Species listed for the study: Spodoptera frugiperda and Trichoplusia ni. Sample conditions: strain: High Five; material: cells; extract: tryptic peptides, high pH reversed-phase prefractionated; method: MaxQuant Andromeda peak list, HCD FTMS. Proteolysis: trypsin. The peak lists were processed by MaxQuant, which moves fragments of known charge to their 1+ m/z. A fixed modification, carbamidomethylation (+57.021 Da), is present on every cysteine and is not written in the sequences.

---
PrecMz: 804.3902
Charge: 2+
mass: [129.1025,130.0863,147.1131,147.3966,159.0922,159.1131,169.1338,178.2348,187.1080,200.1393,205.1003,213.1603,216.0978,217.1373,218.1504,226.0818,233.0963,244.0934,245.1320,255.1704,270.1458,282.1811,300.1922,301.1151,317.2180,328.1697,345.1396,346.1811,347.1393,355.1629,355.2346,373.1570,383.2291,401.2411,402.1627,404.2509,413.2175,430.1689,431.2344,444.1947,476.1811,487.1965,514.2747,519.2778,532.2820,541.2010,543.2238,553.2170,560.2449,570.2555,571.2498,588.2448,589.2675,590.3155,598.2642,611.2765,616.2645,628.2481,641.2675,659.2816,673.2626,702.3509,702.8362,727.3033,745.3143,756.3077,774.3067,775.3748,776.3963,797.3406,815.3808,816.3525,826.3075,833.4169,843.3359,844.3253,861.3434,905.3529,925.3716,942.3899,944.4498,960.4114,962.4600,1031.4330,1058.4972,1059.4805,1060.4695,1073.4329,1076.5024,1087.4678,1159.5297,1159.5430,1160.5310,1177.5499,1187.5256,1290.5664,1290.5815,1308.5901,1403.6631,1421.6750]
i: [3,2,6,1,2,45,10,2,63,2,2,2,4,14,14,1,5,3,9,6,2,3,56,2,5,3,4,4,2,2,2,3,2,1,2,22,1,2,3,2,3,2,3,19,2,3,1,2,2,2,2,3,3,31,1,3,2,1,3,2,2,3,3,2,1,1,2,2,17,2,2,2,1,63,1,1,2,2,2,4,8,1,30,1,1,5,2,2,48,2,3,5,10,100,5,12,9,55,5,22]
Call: SVLMTNEGWADSVAK, probability 99%
Mods: none; Molecular formula: C69H110N18O24S; Theoretical neutral mass: 1606.7661 Da; Explained intensity: 85%; Bond coverage: 13 of 14
Matched peaks: y1-H2O (129.1025), y1-NH3 (130.0863), y1 (147.1131), W immonium (159.0922), a2 (159.1131), b2 (187.1080), y2-H2O (200.1393), int. MT-CO (205.1003), int. VL (213.1603), int. TN (216.0978), int. LM-CO (217.1373), y2 (218.1504), int. NE-H2O (226.0818), int. MT (233.0963), int. NE (244.0934), int. LM (245.1320), b3-H2O (282.1811), b3 (300.1922), int. NEG (301.1151), y3 (317.2180), int. LMT-H2O (328.1697), int. TNE (345.1396), int. LMT (346.1811), int. MTN (347.1393), int. TNEG (402.1627), y4 (404.2509), b4 (431.2344), int. MTNE (476.1811), int. NEGW (487.1965), b5-H2O (514.2747), y5 (519.2778), b5 (532.2820), y6 (590.3155), y7 (776.3963), y8 (833.4169), y9-H2O (944.4498), y9 (962.4600), y10-H2O (1058.4972), y10-NH3 (1059.4805), y10 (1076.5024), y11-H2O (1159.5430), y11-NH3 (1160.5310), y11 (1177.5499), y12-H2O (1290.5815), y12 (1308.5901), y13-H2O (1403.6631), y13 (1421.6750)